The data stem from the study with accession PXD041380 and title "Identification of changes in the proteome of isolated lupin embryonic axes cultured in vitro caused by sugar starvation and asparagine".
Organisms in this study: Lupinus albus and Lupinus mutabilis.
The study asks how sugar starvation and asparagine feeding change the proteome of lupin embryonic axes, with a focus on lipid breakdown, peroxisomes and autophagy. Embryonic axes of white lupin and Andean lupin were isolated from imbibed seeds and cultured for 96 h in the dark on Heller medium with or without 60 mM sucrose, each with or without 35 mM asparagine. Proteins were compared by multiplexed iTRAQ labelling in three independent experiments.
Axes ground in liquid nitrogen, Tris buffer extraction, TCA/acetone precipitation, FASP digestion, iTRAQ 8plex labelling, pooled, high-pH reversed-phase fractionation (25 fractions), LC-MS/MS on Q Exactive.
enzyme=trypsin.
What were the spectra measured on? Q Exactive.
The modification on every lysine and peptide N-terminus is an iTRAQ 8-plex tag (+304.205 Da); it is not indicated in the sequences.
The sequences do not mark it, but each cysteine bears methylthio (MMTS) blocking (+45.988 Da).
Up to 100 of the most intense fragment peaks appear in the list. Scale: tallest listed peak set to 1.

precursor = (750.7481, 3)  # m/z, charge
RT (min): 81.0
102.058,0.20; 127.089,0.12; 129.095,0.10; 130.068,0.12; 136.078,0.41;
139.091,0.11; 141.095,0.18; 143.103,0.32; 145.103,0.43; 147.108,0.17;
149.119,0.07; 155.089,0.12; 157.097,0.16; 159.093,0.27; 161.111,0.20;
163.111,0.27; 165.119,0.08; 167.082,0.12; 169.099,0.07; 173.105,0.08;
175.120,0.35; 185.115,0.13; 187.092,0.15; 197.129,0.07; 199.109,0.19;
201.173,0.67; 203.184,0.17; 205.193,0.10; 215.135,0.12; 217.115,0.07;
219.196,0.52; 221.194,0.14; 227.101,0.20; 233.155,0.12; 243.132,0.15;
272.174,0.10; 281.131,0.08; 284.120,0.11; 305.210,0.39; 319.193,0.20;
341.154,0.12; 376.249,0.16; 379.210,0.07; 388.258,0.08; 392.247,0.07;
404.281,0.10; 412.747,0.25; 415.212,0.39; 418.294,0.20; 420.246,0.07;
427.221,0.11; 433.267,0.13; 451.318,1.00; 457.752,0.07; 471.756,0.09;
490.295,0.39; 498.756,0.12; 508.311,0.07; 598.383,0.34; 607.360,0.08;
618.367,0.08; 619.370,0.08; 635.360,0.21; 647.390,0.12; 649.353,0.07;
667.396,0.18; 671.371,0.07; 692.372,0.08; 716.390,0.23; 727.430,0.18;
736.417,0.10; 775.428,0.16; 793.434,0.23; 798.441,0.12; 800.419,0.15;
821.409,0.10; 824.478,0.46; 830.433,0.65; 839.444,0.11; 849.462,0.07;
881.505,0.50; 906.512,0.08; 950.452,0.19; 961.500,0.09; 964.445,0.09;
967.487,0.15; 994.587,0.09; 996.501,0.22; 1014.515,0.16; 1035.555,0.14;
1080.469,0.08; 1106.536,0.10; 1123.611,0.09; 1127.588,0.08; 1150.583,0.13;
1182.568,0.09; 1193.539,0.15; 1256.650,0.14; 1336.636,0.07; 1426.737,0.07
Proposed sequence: ANPENPSIELGPEFK [99%]
Calculated monoisotopic mass: 2249.2153 Da | Precursor mass error: +3.2 ppm | Matched intensity: 31% | Neutral mass: 2249.222 Da | Order not fixed by the main ion series: P3-E4, P6-S7
Matched peaks:
305.210 intact tag
376.249 b1
412.747 y4++
427.221 PSIE internal
451.318 y1
490.295 b2
598.383 y2
716.390 b4
727.430 y3
824.478 y4
830.433 b5
881.505 y5
994.587 y6
996.501 b7-H2O
1014.515 b7
1123.611 y7
1127.588 b8
1256.650 b9
1426.737 b11